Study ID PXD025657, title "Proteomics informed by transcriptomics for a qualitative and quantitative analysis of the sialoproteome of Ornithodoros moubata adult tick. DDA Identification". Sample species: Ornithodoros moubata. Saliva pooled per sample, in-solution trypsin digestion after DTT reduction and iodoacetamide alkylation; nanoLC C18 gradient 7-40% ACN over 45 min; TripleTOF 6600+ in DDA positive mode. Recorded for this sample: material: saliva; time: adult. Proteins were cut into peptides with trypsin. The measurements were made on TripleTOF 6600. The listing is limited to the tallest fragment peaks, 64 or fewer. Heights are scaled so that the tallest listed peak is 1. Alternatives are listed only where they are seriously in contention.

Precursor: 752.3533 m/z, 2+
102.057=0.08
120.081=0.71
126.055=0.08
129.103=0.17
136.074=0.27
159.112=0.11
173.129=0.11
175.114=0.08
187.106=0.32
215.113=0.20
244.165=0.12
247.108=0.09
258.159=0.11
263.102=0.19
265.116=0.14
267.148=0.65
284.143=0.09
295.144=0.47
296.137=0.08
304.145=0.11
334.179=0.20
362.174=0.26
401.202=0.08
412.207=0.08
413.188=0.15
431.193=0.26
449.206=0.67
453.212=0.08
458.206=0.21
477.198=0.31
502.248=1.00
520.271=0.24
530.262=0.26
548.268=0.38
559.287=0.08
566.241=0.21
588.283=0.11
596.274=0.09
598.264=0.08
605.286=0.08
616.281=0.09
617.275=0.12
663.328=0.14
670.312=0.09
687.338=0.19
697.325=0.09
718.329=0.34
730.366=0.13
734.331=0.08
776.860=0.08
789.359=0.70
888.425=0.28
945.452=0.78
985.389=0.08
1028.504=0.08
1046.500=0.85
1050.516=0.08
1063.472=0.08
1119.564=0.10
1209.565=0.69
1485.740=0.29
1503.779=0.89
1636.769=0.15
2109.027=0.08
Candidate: FFYTGVATDPEEK, confident, 99%
Modifications: none
Elemental formula: C70H98N14O23
Theoretical neutral mass: 1502.6929 Da
Matched intensity: 53%
Cleavages seen: 8 of 12
Protein: Uncharacterized protein (A0A1Z5L575)
Position in protein: 249-261
Measured neutral mass: 1502.692 Da
Residues whose order the peaks leave open: P10-K13
Peak labels:
102.057=0.08 [?]
120.081=0.71 [Imm-F]
126.055=0.08 [?]
129.103=0.17 [y1-H2O]
136.074=0.27 [Imm-Y]
159.112=0.11 [?]
173.129=0.11 [?]
175.114=0.08 [?]
187.106=0.32 [?]
215.113=0.20 [?]
244.165=0.12 [?]
247.108=0.09 [int(YT-H2O)]
258.159=0.11 [?]
263.102=0.19 [?]
265.116=0.14 [int(YT)]
267.148=0.65 [a2]
284.143=0.09 [?]
295.144=0.47 [b2]
296.137=0.08 [?]
304.145=0.11 [?]
334.179=0.20 [?]
362.174=0.26 [?]
401.202=0.08 [?]
412.207=0.08 [?]
413.188=0.15 [?]
431.193=0.26 [?]
449.206=0.67 [?]
453.212=0.08 [?]
458.206=0.21 [b3]
477.198=0.31 [?]
502.248=1.00 [y4]
520.271=0.24 [?]
530.262=0.26 [?]
548.268=0.38 [?]
559.287=0.08 [?]
566.241=0.21 [?]
588.283=0.11 [a5]
596.274=0.09 [y11-H2O²⁺]
598.264=0.08 [b5-H2O]
605.286=0.08 [y11²⁺]
616.281=0.09 [b5]
617.275=0.12 [y5]
663.328=0.14 [?]
670.312=0.09 [y12-NH3²⁺]
687.338=0.19 [?]
697.325=0.09 [b6-H2O]
718.329=0.34 [y6]
730.366=0.13 [?]
734.331=0.08 [?]
776.860=0.08 [?]
789.359=0.70 [y7]
888.425=0.28 [y8]
945.452=0.78 [y9]
985.389=0.08 [?]
1028.504=0.08 [y10-H2O]
1046.500=0.85 [y10]
1050.516=0.08 [?]
1063.472=0.08 [?]
1119.564=0.10 [?]
1209.565=0.69 [y11]
1485.740=0.29 [?]
1503.779=0.89 [?]
1636.769=0.15 [?]
2109.027=0.08 [?]